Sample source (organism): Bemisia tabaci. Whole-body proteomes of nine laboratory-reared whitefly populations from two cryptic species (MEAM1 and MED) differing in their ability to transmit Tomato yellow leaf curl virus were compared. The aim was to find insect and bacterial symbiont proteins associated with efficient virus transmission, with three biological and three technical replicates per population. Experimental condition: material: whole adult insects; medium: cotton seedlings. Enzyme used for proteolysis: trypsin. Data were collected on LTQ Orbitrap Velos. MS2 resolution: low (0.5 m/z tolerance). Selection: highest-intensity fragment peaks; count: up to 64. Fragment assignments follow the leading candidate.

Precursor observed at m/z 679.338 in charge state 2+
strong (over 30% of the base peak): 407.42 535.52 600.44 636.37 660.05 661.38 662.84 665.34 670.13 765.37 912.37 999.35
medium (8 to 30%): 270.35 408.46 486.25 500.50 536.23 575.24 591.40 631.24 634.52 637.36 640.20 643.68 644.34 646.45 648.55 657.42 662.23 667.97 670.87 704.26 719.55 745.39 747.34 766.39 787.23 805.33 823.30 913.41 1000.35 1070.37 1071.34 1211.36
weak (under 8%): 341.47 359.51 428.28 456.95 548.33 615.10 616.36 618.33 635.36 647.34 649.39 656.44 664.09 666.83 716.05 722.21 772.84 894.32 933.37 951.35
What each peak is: 670.13 parent-H2O++, 999.35 y8, 407.42 y3, 912.37 y7, 600.44 y10++, 765.37 y6, 535.52 y4 or y9++, 636.37 y5, 1000.35 y8 13C, 1070.37 y9, 913.41 y7 13C, 637.36 y5 13C, 575.24 b6-H2O, 805.33 b8-H2O, 1071.34 y9 13C, 1211.36 b11, 823.30 b8, 747.34 y6-H2O, 408.46 y3 13C, 766.39 y6 13C, 500.50 y8++, 704.26 b7-H2O, 428.28 b5-H2O, 951.35 b9, 722.21 b7, 894.32 y7-H2O, 933.37 b9-H2O, 456.95 y7++, 618.33 y5-H2O
Peptide call: ASEASFETKPYK
Match confidence: high
Other candidates: none
Modified residues: none; Molecular formula: C61H92N14O21; Cleavages seen: 9 of 11; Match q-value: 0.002; Measured neutral mass: 1356.661 Da; Peptide ends: one end was not made by the enzyme; Residues whose order the peaks leave open: A1-S2, P10-Y11